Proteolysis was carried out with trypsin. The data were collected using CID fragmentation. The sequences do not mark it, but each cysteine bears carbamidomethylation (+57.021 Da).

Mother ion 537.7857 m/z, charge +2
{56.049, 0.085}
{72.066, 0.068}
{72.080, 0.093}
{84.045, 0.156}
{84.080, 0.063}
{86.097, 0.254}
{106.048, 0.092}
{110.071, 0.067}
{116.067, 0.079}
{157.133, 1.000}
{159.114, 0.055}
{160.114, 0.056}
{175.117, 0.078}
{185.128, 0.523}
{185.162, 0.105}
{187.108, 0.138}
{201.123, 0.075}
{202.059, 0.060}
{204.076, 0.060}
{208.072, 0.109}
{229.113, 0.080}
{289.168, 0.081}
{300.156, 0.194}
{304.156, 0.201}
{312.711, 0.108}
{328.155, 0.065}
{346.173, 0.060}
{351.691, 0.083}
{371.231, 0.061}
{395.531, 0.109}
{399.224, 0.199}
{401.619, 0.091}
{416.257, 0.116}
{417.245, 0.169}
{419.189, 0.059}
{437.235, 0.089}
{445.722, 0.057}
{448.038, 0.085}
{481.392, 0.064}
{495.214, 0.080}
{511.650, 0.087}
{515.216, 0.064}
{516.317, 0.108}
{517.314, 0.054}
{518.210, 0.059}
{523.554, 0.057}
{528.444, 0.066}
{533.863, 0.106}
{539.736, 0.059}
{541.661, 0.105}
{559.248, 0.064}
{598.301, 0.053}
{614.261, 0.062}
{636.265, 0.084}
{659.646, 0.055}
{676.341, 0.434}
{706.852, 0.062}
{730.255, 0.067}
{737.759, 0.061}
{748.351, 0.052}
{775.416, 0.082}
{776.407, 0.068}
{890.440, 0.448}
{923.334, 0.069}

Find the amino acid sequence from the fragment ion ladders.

The precursor appears at m/z 537.7857 with charge 2+; its neutral mass is 1073.557 Da.

y ladder from the C-terminus, baseline water + proton = 19.018:
y1 175.117: +156.099 = R
y2 304.156: +129.039 = E
y3 417.245: +113.089 = L/I
y4 516.317: +99.072 = V
y5 676.341: +160.024 = C(+57.02)
y6 775.416: +99.075 = V
y7 890.440: +115.024 = D
Subtracting the last y ion from MH+: 184.12 = a gap (could be A + L/I, in either order)

b ions: N-terminus first, starting mass one proton (1.007):
b2 185.128: +184.121 = a gap (could be A + L/I, in either order)
b3 300.156: +115.028 = D
b4 399.224: +99.068 = V
b5 559.248: +160.024 = C(+57.02)

Reading, N- to C-terminus: <184.121>DVCVLER (unresolved stretches are given as masses). Each L may be isoleucine.

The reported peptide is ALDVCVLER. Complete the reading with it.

184.121 = AL (calculated 184.121)
Calculated mass 1073.554 Da; observed 1073.557 Da.

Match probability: 99%
Explained peaks: {"157.133": "a2", "185.128": "b2", "890.440": "y7", "676.341": "y5", "86.097": "imm. L/I", "304.156": "y2", "399.224": "b4", "300.156": "b3", "417.245": "y3", "84.045": "imm. E-H2O", "516.317": "y4", "72.080": "imm. V", "775.416": "y6", "175.117": "y1", "559.248": "b5", "371.231": "a4", "445.722": "y7 2+"}